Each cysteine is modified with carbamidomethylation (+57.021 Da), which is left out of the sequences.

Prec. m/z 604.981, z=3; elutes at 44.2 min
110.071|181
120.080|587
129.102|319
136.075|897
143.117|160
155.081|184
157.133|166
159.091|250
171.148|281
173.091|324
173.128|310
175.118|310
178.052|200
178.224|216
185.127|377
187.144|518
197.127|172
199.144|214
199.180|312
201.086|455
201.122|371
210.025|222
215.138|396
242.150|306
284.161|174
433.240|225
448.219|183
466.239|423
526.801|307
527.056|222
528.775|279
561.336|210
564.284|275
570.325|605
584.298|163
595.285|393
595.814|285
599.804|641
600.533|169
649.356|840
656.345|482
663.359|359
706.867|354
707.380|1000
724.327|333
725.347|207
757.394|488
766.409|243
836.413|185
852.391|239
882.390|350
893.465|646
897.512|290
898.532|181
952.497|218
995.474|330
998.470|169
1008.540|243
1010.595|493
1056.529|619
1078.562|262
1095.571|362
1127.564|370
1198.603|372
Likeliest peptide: EAVTTIAAYWHGTQVR(+10)
Chance of being right: 0.99
Mods: a heavy SILAC label on R16
Theoretical neutral mass: 1811.9194 Da
Share of listed intensity explained: 37%
Bonds covered: 10 of 15
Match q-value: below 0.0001
Protein match: Isoform 2 of Unconventional myosin-Ib (MYO1B, O43795-2)
Organism: Homo sapiens
Precursor neutral mass: 1811.921 Da
Order taken from the database: E1-A2, V3-T4, G12-V15
Peak annotations: 707.380 -> y6+; 136.075 -> Y immonium; 893.465 -> y7+; 599.804 -> y10++; 1056.529 -> y8+; 570.325 -> y5+; 656.345 -> y11++; 201.086 -> b2+; 185.127 -> y1+; 1198.603 -> y10+; 1127.564 -> y9+; 706.867 -> y12++; 173.091 -> a2+; 528.775 -> y8++; 564.284 -> y9++; 159.091 -> W immonium; 110.071 -> H immonium

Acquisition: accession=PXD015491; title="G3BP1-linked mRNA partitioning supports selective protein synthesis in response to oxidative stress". The analysed material came from Homo sapiens. Experimental condition: strain: PC-3; material: cells; extract: streptavidin pull-down of APEX-biotinylated proteins; silac mix: light empty-vector APEX control and heavy APEX-G3BP1. Digested with trypsin. Tandem mass spectra were obtained on Orbitrap Fusion Lumos by means of HCD fragmentation.